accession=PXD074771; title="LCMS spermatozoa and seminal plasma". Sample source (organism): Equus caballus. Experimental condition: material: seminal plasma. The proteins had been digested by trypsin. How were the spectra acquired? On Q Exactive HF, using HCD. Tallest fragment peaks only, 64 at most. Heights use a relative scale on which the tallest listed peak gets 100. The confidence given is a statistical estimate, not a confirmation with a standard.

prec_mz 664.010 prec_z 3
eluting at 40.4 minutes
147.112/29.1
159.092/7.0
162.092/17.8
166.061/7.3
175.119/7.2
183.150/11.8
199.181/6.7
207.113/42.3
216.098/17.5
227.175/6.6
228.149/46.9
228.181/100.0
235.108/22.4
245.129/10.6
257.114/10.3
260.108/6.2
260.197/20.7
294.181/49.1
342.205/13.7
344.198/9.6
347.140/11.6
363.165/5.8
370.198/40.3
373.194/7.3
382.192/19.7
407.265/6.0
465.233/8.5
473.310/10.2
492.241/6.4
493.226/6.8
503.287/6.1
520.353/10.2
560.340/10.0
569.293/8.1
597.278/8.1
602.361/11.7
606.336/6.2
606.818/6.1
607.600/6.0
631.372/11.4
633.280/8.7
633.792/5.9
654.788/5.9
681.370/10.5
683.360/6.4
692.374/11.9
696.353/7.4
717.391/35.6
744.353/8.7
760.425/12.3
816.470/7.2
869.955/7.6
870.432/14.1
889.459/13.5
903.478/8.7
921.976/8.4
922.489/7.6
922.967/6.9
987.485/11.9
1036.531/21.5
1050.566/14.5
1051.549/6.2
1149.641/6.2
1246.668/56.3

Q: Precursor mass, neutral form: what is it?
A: Using (m/z − 1.00728) × 3, the mass is 1989.008 Da.

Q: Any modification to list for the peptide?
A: Nope.

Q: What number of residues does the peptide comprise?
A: Residues: 17.

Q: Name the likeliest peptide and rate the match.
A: FSQMLHPIFEEASNVIK
Certainty: 0.99

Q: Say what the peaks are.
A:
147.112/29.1 y(1)
159.092/7.0 unassigned
162.092/17.8 unassigned
166.061/7.3 unassigned
175.119/7.2 unassigned
183.150/11.8 unassigned
199.181/6.7 unassigned
207.113/42.3 a(2)
216.098/17.5 unassigned
227.175/6.6 unassigned
228.149/46.9 unassigned
228.181/100.0 unassigned
235.108/22.4 b(2)
245.129/10.6 unassigned
257.114/10.3 unassigned
260.108/6.2 unassigned
260.197/20.7 y(2)
294.181/49.1 unassigned
342.205/13.7 unassigned
344.198/9.6 unassigned
347.140/11.6 internal-SQM
363.165/5.8 b(3)
370.198/40.3 unassigned
373.194/7.3 unassigned
382.192/19.7 internal-MLH
407.265/6.0 unassigned
465.233/8.5 unassigned
473.310/10.2 y(4)
492.241/6.4 unassigned
493.226/6.8 unassigned
503.287/6.1 unassigned
520.353/10.2 unassigned
560.340/10.0 y(5)
569.293/8.1 unassigned
597.278/8.1 unassigned
602.361/11.7 unassigned
606.336/6.2 unassigned
606.818/6.1 unassigned
607.600/6.0 unassigned
631.372/11.4 y(6)
633.280/8.7 unassigned
633.792/5.9 unassigned
654.788/5.9 unassigned
681.370/10.5 unassigned
683.360/6.4 y(12)-18^2
692.374/11.9 y(12)^2
696.353/7.4 unassigned
717.391/35.6 unassigned
744.353/8.7 b(6)
760.425/12.3 y(7)
816.470/7.2 unassigned
869.955/7.6 y(15)-17^2
870.432/14.1 unassigned
889.459/13.5 y(8)
903.478/8.7 unassigned
921.976/8.4 y(16)^2
922.489/7.6 unassigned
922.967/6.9 unassigned
987.485/11.9 unassigned
1036.531/21.5 y(9)
1050.566/14.5 unassigned
1051.549/6.2 unassigned
1149.641/6.2 unassigned
1246.668/56.3 y(11)

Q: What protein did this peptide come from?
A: Endoplasmic reticulum resident protein 44 (ERP44, A0A9L0SY49), residues 69 to 85.